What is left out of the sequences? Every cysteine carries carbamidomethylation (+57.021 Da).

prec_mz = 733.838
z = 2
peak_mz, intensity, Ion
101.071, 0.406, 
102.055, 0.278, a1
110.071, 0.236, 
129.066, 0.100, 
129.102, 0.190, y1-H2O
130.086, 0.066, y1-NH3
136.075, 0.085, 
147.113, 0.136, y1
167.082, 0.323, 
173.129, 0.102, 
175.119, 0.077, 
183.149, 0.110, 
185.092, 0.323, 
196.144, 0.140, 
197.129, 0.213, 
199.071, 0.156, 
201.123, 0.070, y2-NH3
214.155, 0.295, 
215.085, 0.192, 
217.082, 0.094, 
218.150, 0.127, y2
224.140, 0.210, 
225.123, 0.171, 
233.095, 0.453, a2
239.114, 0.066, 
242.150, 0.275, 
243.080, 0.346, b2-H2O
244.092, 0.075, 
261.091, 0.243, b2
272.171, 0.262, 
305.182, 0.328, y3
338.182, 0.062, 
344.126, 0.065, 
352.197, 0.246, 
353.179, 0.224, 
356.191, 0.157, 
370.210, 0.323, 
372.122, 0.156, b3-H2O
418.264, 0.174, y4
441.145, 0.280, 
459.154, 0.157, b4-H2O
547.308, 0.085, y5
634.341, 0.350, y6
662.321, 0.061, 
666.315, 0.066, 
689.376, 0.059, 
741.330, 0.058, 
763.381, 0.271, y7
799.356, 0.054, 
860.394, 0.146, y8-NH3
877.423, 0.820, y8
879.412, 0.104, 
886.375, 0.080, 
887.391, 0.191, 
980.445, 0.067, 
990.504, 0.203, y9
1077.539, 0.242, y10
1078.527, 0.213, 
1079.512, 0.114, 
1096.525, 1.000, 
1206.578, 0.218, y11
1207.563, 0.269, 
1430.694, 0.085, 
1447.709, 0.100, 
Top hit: EMESLNESELSAK, firm
Mods: none
Formula: C59H99N15O26S
Theoretical neutral mass: 1465.6606 Da
Explained intensity: 39%
Bonds covered: 11 of 12
Source protein: Uncharacterized protein (NEMVEDRAFT_v1g243313, A7S743)
Residues: 144-156
Organism: Nematostella vectensis
Measured neutral mass: 1465.661 Da

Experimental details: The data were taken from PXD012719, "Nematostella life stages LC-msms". Sampled organism(s): Nematostella vectensis. The digestion used trypsin. Acquisition instrument: Q Exactive. Peaks come from MaxQuant's processed lists, in which most multiply charged fragments are given as 1+.